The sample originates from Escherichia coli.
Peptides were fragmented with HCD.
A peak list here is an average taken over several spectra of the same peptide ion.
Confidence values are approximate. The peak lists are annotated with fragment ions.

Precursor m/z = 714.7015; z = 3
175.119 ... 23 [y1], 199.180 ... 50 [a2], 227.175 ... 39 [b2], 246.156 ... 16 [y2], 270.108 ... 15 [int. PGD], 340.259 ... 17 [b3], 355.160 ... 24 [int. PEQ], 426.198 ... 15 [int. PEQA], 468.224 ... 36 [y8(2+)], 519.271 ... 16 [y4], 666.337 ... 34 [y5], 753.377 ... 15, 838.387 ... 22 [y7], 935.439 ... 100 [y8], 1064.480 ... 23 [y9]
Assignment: LILVDPEQAVEPGDFC[+57.0215]IAR [confident]
Modifications: carbamidomethylation on C16
Monoisotopic mass: 2141.0827 Da
Share of listed intensity explained: 97%
Residues whose order the peaks leave open: V4-V10, G13-D14, C16-I17